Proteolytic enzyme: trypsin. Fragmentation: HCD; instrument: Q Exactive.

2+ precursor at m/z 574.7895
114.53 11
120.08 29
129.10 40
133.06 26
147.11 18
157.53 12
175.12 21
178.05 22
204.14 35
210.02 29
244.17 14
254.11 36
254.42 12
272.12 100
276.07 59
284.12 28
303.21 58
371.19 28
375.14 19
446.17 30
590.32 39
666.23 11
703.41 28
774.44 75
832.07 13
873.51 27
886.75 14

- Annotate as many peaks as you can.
  m/z 175.12: y1
m/z 276.07: b2
m/z 303.21: y2
m/z 375.14: b3
m/z 446.17: b4
m/z 590.32: y5
m/z 703.41: y6
m/z 774.44: y7
m/z 873.51: y8

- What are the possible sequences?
  DC(cam)VAIATDKR (99%)

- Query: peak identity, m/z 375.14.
  Peak m/z 375.14 -> b3: the first 3 residues (DCV), charge 1+.

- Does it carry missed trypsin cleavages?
  Total missed: 1 (after K9).

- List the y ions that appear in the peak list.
  y1, y2, y5, y6, y7 and y8.

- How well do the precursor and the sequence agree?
  The theoretical m/z is 574.7901, which gives an error of -1.0 ppm.